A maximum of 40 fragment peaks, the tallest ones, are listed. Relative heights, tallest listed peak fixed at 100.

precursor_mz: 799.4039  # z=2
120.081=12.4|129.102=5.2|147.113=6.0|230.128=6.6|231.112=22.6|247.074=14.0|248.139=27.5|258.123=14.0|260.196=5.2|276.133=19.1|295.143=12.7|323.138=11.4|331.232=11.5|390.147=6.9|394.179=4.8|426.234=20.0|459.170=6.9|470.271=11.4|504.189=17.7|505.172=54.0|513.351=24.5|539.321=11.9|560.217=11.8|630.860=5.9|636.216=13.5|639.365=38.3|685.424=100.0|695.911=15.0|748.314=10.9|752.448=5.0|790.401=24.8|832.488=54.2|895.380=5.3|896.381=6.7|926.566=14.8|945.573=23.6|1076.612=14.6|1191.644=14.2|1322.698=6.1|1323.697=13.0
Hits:
1) QFMDMLFPGSIALK (strong)
Monoisotopic mass: 1596.8044 Da
Precursor mass error: -7.0 ppm
Protein match: Microtubule-associated protein RP/EB family member 1 (MAPRE1, Q15691)
Location: 46-59
Species: Homo sapiens
Order not fixed by the main ion series: Q1-F2, P8-I11
Peak annotations:
147.113 → y1 +K
260.196 → y2 +L
331.232 → y3 +A
685.424 → y7
832.488 → y8 +F
945.573 → y9 +L
1076.612 → y10 +M
1191.644 → y11 +D
276.133 → b2 +QF
129.102 → y1-H2O
258.123 → b2-H2O
390.147 → b3-NH3
504.189 → b4-H2O
505.172 → b4-NH3
636.216 → b5-NH3
748.314 → b6-H2O
895.380 → b7-H2O
248.139 → a2
790.401 → prec-H2O^2
247.074 → int MD
426.234 → int PGSIA
539.321 → int PGSIAL
120.081 → F immonium

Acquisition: Origin (species): Homo sapiens. Experimental condition: strain: K562; treatment: none (nuclear proteome); extract: nuclear extract, FASP digest; method: label-free, SAX fractionation; fraction: SAX pH 4. MS2 fragmentation method: HCD.